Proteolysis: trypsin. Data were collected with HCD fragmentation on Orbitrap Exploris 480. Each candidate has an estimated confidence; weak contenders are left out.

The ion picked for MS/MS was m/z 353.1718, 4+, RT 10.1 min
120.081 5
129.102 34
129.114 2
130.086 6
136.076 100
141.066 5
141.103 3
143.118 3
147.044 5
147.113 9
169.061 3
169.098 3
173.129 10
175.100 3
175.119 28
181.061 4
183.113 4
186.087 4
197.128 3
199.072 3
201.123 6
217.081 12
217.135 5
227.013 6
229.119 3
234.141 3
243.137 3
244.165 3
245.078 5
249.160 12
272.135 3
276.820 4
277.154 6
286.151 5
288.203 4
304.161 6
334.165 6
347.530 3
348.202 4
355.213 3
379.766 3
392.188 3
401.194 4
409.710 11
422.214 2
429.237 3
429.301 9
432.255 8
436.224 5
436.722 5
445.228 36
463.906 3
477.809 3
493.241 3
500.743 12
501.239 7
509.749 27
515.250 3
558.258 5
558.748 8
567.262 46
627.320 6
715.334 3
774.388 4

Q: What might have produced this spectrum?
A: YLDEADRDKER
Match confidence: 0.99

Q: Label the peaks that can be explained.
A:
175.119	y1
304.161	y2
432.255	y3
409.710	y6++
445.228	y7++
509.749	y8++
567.262	y9++
277.154	b2
286.151	y2-H2O
401.194	y6-NH3++
436.224	y7-H2O++
500.743	y8-H2O++
501.239	y8-NH3++
558.258	y9-H2O++
558.748	y9-NH3++
249.160	a2
201.123	int(LD-CO)
217.081	int(DE-CO)
229.119	int(LD)
245.078	int(DE)
272.135	int(DR)
129.114	R immonium
136.076	Y immonium

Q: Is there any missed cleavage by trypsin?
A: 2 altogether: after R7 and K9.